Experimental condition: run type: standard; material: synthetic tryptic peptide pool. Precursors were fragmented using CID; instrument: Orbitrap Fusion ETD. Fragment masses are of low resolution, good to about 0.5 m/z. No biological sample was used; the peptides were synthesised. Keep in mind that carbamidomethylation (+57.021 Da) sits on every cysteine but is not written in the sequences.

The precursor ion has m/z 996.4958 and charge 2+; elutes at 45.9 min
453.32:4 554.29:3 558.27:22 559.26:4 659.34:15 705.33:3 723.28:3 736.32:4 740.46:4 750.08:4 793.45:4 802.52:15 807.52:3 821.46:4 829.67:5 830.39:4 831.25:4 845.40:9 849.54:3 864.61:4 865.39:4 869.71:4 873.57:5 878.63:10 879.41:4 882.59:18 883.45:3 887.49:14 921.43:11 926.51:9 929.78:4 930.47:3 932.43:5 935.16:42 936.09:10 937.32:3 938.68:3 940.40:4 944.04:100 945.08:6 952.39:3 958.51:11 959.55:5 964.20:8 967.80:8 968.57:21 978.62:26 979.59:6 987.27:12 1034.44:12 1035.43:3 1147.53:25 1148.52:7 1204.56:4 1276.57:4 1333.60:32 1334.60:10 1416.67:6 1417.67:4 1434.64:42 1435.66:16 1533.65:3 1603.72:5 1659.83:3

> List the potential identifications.
DLCPHLGQILGETPQNLS (prob. 99%)

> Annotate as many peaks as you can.
944.04 -> b17²⁺, 1434.64 -> b13, 935.16 -> b17-H2O²⁺, 1333.60 -> b12, 1147.53 -> b10, 558.27 -> y5, 882.59 -> y16²⁺, 1435.66 -> b13 13C, 802.52 -> y15²⁺, 659.34 -> y6, 887.49 -> b16²⁺, 987.27 -> precursor-H2O²⁺, 1034.44 -> b9, 921.43 -> b8, 958.51 -> y9, 1334.60 -> b12 13C, 845.40 -> y8, 1148.52 -> b10 13C, 1416.67 -> b13-H2O, 959.55 -> y9 13C, 940.40 -> y9-H2O, 559.26 -> y5 13C, 1204.56 -> b11, 736.32 -> b6, 1035.43 -> b9 13C, 1659.83 -> b15

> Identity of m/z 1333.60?
m/z 1333.60: b12, the first 12 residues (DLCPHLGQILGE), charge 1+.

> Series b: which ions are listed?
b6, b8, b9, b10, b11, b12, b13, b15, b16 and b17.